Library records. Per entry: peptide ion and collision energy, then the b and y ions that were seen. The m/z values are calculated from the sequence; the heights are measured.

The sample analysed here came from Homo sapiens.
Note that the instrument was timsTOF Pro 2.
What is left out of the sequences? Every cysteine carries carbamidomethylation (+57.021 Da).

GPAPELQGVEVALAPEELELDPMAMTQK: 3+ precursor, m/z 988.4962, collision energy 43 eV
    323.171|0.780 (b4)
    376.219|0.647 (y3)
    452.214|0.647 (b5)
    507.260|0.985 (y4)
    565.298|0.368 (b6)
    578.297|0.574 (y5)
    638.817|0.574 (y11(2+))
    693.357|0.485 (b7)
    703.339|0.485 (y12(2+))
    750.378|0.382 (b8)
    806.390|0.868 (y7)
    816.386|0.824 (y14(2+))
    849.446|0.323 (b9)
    851.905|0.147 (y15(2+))
    921.417|0.721 (y8)
    978.489|0.162 (b10)
    1034.501|1.000 (y9)
    1077.557|0.397 (b11)
    1148.595|0.323 (b12)
    1163.543|0.515 (y10)
    1256.637|0.588 (y23(2+))
    1261.679|0.147 (b13)
    1276.628|0.368 (y11)

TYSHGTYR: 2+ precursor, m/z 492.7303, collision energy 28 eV
    265.118|0.144 (b2)
    338.182|0.061 (y2)
    352.150|0.231 (b3)
    439.230|0.185 (y3)
    496.251|1.000 (y4)
    546.231|0.071 (b5)
    633.310|0.389 (y5)
    647.278|0.073 (b6)
    720.342|0.757 (y6)
    810.342|0.061 (b7)
    883.406|0.054 (y7)

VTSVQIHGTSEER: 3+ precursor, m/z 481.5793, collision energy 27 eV
    304.162|0.360 (y2)
    408.186|0.727 (y7(2+))
    433.204|0.166 (y3)
    462.251|0.388 (b9(2+))
    464.728|0.295 (y8(2+))
    520.236|0.194 (y4)
    528.757|0.763 (y9(2+))
    578.291|0.425 (y10(2+))
    621.284|0.072 (y5)
    621.807|0.374 (y11(2+))
    672.331|0.460 (y12(2+))
    678.305|1.000 (y6)
    815.364|0.324 (y7)
    928.448|0.079 (y8)
    1056.507|0.403 (y9)

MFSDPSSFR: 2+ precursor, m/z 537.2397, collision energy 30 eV
    279.116|0.099 (b2)
    322.187|0.033 (y2)
    366.148|0.074 (b3)
    409.219|0.075 (y3)
    481.175|0.034 (b4)
    496.251|0.146 (y4)
    593.304|1.000 (y5)
    665.260|0.030 (b6)
    708.331|0.065 (y6)
    795.363|0.430 (y7)
    942.432|0.084 (y8)

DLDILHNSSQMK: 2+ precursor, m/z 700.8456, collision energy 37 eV
    229.118|0.467 (b2)
    344.145|0.950 (b3)
    406.212|0.467 (y3)
    457.229|1.000 (b4)
    493.244|0.383 (y4)
    570.313|0.233 (b5)
    580.276|0.850 (y5)
    694.319|1.000 (y6)
    821.415|0.167 (b7)
    831.378|0.217 (y7)
    908.447|0.717 (b8)
    944.462|0.833 (y8)
    1123.538|0.500 (b10)
    1172.573|0.333 (y10)

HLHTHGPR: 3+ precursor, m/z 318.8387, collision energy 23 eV
    233.630|0.610 (y4(2+))
    251.150|0.547 (b2)
    272.172|1.000 (y2)
    329.193|0.495 (y3)
    352.683|0.568 (y6(2+))
    388.209|0.600 (b3)
    466.252|0.274 (y4)
    567.300|0.400 (y5)
    683.337|0.105 (b6)